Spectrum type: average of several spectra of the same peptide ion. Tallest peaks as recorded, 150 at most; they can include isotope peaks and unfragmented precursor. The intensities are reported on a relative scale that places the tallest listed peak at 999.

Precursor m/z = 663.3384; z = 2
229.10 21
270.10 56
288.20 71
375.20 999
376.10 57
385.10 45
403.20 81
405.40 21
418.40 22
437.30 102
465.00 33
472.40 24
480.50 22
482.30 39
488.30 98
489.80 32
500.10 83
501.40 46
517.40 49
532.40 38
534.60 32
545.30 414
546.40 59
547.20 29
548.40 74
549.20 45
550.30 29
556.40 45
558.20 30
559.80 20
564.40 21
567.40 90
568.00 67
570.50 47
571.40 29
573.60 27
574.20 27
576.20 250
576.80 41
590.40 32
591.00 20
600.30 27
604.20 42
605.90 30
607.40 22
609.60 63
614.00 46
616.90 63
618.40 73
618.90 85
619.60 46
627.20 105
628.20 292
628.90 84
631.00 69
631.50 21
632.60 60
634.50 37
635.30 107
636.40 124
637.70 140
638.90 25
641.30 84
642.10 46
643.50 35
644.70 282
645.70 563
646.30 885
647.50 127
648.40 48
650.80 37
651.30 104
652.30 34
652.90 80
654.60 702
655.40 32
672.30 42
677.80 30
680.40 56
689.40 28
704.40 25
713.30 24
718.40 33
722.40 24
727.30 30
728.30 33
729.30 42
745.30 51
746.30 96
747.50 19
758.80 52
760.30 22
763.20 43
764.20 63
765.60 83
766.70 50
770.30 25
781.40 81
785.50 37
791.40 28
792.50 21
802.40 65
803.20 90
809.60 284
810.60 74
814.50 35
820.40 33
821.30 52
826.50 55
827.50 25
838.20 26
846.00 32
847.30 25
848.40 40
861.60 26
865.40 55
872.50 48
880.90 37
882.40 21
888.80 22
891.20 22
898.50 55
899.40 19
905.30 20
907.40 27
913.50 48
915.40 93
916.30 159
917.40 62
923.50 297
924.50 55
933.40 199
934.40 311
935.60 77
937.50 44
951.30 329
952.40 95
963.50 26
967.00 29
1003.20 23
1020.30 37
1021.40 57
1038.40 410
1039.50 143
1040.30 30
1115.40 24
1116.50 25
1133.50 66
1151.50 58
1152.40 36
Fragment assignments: 375.20 = y3, 376.10 = y3 isotope, 385.10 = b4-H2O, 403.20 = b4, 488.30 = y4, 500.10 = b5-NH3, 545.30 = y5, 546.40 = y5 isotope, 567.40 = y10-H2O 2+, 576.20 = y10 2+, 646.30 = y6, 654.60 = precursor-H2O 2+, 781.40 = b7, 791.40 = y7-H2O, 821.30 = b8-NH3, 923.50 = y8, 924.50 = y8 isotope, 933.40 = b9-H2O, 934.40 = b9-NH3, 935.60 = b9-NH3 isotope, 951.30 = b9, 952.40 = b9 isotope, 1038.40 = y9 or b10
Assignment: SSIDNYTGISIR
Conf.: 0.99
Elemental formula: C56H92N16O21 | Calculated monoisotopic mass: 1324.6623 Da | Cleavages seen: 6 of 11 | From protein: Structural maintenance of chromosomes protein 3 (psm3, O42649) | Position in protein: 1070-1081 | Residues the ladder does not order: I3-D4, N5-Y6, S10-R12

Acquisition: The sample was prepared from Schizosaccharomyces pombe. Acquired with CID fragmentation. Expect fragment mass errors of up to 0.5 m/z.